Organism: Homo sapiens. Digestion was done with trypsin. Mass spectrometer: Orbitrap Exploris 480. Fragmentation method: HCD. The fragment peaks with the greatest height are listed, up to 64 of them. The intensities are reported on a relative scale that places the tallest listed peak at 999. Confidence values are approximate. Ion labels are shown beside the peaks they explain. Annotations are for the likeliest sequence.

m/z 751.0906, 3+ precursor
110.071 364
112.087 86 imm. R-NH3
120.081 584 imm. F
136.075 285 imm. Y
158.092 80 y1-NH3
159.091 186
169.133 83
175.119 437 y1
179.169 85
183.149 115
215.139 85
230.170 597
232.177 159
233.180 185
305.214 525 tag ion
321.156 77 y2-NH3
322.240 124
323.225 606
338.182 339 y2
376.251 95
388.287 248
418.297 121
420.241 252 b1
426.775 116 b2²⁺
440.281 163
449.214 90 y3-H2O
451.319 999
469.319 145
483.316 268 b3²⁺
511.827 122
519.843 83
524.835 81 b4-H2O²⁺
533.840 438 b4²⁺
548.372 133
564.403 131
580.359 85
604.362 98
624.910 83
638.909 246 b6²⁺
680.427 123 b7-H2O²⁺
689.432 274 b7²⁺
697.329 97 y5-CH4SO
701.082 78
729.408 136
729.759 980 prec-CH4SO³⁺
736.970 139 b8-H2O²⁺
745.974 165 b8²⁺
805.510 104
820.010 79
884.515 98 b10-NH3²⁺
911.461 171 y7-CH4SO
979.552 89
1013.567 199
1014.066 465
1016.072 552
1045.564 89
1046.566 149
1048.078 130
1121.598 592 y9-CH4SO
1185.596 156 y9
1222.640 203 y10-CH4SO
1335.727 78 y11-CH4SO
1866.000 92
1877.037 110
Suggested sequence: (+304.21)-DK(+304.21)LTPITIFM(+15.99)EYR (prob. 99%)
PTMs: a TMTpro tag on the N-terminus, a TMTpro tag on K2 and oxidation on M10 | Mass error: -3.5 ppm | Bond coverage: 9 of 12 | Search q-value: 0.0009 | From protein: Integrin alpha-V (ITGAV, P06756) | Position in protein: 580-592 | Measured neutral mass: 2250.250 Da